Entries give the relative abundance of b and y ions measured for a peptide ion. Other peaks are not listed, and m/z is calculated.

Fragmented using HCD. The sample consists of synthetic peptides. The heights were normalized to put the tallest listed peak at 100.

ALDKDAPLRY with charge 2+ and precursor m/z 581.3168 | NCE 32
182.081 2 "y1"
185.128 19 "b2"
300.155 8 "b3"
338.182 4 "y2"
428.250 2 "b4"
431.743 27 "y7^2"
451.266 2 "y3"
489.256 29 "y8^2"
490.780 7 "b9^2"
543.277 17 "b5"
545.798 15 "y9^2"
548.319 48 "y4"
614.314 7 "b6"
619.356 92 "y5"
734.383 100 "y6"
862.478 27 "y7"
977.505 56 "y8"
1090.589 1 "y9"

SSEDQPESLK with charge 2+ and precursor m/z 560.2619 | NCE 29
147.113 13 "y1"
175.071 30 "b2"
260.197 6 "y2"
304.114 6 "b3"
347.229 16 "y3"
419.141 11 "b4"
476.271 5 "y4"
516.746 3 "y9^2"
547.199 6 "b5"
573.324 100 "y5"
701.383 15 "y6"
816.410 54 "y7"
945.452 45 "y8"
1032.484 6 "y9"

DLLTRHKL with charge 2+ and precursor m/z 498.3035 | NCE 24
229.118 12 "b2"
260.197 10 "y2"
327.706 2 "y5^2"
342.202 3 "b3"
384.248 17 "y6^2"
397.256 3 "y3"
432.756 100 "b7^2"
440.790 23 "y7^2"
443.250 1 "b4"
553.357 3 "y4"
599.351 4 "b5"
654.405 17 "y5"
736.410 13 "b6"
767.489 15 "y6"

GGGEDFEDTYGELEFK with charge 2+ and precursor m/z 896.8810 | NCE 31
115.050 12 "b2"
147.113 37 "y1"
172.072 31 "b3"
294.181 94 "y2"
301.114 35 "b4"
416.141 33 "b5"
423.224 36 "y3"
536.308 63 "y4"
563.210 20 "b6"
665.350 22 "y5"
692.252 11 "b7"
722.372 96 "y6"
807.279 8 "b8"
885.435 58 "y7"
986.483 61 "y8"
1101.510 100 "y9"
1230.552 84 "y10"
1377.621 42 "y11"
1492.648 30 "y12"

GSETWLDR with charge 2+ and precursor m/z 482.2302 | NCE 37
145.061 16 "b2"
175.119 100 "y1"
290.146 28 "y2"
403.230 63 "y3"
589.309 71 "y4"
690.357 71 "y5"
819.400 16 "y6"

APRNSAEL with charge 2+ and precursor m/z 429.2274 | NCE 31
132.102 56 "y1"
263.640 13 "b5^2"
299.159 4 "b6^2"
325.198 5 "b3"
363.680 4 "b7^2"
439.241 6 "b4"
526.273 37 "b5"
597.310 85 "b6"
689.358 2 "y6"
726.353 100 "b7"
786.410 4 "y7"

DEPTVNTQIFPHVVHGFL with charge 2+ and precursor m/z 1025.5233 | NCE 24
443.177 5 "b4"
473.251 10 "y4"
542.246 5 "b5"
572.319 5 "y5"
754.904 5 "y13^2"
804.438 10 "y14^2"
857.931 14 "b15^2"
886.442 5 "b16^2"
903.489 100 "y16^2"
905.499 33 "y8"
959.976 10 "b17^2"
968.010 10 "y17^2"
998.479 10 "b9"
1052.568 29 "y9"
1145.547 5 "b10"
1165.652 10 "y10"
1508.801 5 "y13"

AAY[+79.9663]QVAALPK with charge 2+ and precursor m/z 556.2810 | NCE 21
143.081 23 "b2"
147.113 4 "y1"
244.166 100 "y2"
357.250 30 "y3"
386.111 21 "b3"
428.287 25 "y4"
485.244 12 "y8^2"
499.324 47 "y5"
514.170 21 "b4"
520.762 44 "y9^2"
598.392 22 "y6"
613.238 26 "b5"
684.275 16 "b6"
726.451 18 "y7"
755.312 31 "b7"
868.396 54 "b8"
965.449 2 "b9"
969.481 51 "y8"
1040.518 2 "y9"

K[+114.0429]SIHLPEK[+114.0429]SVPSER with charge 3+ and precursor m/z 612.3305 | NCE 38
175.119 21 "y1"
244.627 7 "y4^2"
304.162 1 "y2"
330.177 2 "b2"
391.194 10 "y3"
443.261 4 "b3"
458.746 1 "y7^2"
488.246 100 "y4"
571.794 10 "y9^2"
580.320 15 "b4"
581.322 3 "b8^2"
587.315 16 "y5"
628.336 2 "y10^2"
674.347 46 "y6"
693.404 22 "b5"
916.485 12 "y7"
919.500 6 "b7"
1045.527 5 "y8"
1142.580 21 "y9"
1255.664 3 "y10"

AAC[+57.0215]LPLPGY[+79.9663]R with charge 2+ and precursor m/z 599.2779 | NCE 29
143.081 2 "b2"
175.119 2 "y1"
303.112 33 "b3"
391.683 4 "y6^2"
416.196 3 "b4"
448.225 2 "y7^2"
513.249 2 "b5"
572.223 20 "y4"
685.307 3 "y5"
782.360 100 "y6"
895.444 9 "y7"

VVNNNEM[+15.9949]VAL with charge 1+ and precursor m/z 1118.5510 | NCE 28
199.144 6 "b2"
313.187 9 "b3"
427.230 14 "b4"
449.243 19 "y4"
541.273 39 "b5"
578.285 6 "y5"
670.315 75 "b6"
692.328 11 "y6"
817.351 100 "b7"
916.419 61 "b8"
920.414 20 "y8"
987.456 34 "b9"

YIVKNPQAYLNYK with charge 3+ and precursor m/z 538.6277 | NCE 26
147.113 3 "y1"
277.155 46 "b2"
309.684 5 "b5^2"
310.176 4 "y2"
350.687 3 "y5^2"
376.223 4 "b3"
424.219 6 "y3"
457.758 3 "b8^2"
498.761 36 "y8^2"
537.303 15 "y4"
539.290 28 "b9^2"
618.361 9 "b5"
619.830 35 "y10^2"
669.364 90 "y11^2"
700.366 28 "y5"
725.906 12 "y12^2"
771.404 29 "y6"
899.462 4 "y7"
914.509 3 "b8"
996.515 100 "y8"

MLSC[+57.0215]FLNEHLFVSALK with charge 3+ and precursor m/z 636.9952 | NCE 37
147.113 100 "y1"
245.132 73 "b2"
260.197 65 "y2"
331.234 29 "y3"
332.164 18 "b3"
418.266 72 "y4"
457.777 16 "y8^2"
517.334 32 "y5"
579.319 23 "y10^2"
623.291 3 "b10^2"
635.861 30 "y11^2"
664.403 66 "y6"
709.396 23 "y12^2"
777.487 47 "y7"
789.411 10 "y13^2"
832.927 11 "y14^2"
914.546 35 "y8"
1043.588 19 "y9"
1157.631 39 "y10"
1270.715 19 "y11"
1417.784 10 "y12"